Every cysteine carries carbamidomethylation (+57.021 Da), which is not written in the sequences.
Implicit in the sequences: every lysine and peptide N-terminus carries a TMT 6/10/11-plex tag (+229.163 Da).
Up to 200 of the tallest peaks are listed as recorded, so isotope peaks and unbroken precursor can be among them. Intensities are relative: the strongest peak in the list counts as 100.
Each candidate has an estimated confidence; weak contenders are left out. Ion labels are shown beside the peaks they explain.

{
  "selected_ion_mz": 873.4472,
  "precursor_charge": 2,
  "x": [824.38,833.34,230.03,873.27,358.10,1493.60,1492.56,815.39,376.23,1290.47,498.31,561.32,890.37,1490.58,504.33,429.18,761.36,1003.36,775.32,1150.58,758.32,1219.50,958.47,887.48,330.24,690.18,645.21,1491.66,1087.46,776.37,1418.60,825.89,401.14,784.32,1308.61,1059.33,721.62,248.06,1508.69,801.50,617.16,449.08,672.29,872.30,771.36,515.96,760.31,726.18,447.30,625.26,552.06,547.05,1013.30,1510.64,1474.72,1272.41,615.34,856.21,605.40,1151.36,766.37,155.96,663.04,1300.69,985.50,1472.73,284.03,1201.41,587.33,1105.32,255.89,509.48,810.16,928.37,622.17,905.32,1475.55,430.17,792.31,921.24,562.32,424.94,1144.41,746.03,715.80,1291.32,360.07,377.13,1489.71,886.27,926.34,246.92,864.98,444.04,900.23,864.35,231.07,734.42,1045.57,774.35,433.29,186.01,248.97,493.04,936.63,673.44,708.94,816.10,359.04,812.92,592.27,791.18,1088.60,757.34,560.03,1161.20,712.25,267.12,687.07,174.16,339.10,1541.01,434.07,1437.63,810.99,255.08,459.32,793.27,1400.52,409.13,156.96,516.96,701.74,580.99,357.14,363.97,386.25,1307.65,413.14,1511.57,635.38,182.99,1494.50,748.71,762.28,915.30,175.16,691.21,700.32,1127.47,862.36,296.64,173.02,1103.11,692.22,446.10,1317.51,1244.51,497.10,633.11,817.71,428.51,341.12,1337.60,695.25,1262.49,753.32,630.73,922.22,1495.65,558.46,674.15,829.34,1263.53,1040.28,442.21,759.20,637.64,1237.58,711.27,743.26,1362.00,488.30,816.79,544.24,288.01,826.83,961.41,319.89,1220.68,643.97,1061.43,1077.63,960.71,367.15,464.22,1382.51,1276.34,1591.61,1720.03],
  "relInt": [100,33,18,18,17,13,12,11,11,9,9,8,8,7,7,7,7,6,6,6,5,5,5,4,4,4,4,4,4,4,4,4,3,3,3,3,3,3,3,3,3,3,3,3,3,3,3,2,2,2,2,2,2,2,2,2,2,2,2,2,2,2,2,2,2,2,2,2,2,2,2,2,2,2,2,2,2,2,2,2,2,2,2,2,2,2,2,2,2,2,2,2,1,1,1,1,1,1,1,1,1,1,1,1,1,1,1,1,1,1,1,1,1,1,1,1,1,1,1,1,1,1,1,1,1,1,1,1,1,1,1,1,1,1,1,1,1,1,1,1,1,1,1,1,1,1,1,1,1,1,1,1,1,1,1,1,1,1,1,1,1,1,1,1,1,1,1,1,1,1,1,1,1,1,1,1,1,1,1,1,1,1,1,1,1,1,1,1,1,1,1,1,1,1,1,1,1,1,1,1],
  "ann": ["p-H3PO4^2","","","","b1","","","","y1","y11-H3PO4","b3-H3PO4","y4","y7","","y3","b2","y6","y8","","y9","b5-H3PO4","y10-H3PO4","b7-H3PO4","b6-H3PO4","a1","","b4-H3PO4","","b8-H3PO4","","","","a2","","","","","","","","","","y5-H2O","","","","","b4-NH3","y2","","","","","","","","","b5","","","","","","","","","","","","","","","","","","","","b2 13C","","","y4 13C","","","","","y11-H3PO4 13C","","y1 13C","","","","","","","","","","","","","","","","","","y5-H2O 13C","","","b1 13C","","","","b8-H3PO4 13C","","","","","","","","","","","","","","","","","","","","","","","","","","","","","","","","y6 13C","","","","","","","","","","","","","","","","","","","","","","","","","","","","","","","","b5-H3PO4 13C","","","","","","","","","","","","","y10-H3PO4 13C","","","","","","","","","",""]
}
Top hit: QAS(+79.97)FLEAEGGAK - secure, 99%
PTMs: phosphorylation on S3 | Calculated mass: 1744.8803 Da | Error: -0.2 ppm | Matched intensity: 41% | From protein: Ras and Rab interactor 2 (RIN2, Q8WYP3) | Location: 364-375 | Observed mass: 1744.880 Da | Order not fixed by the main ion series: A7-E8

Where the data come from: This one is from Homo sapiens. Sample conditions: material: liver biopsy; clinical group: chronic hepatitis C virus infection; treatment: before and after direct-acting antiviral therapy mixed in TMT plex. The measurements were made on Orbitrap Fusion. Fragment tolerance: 0.5 m/z.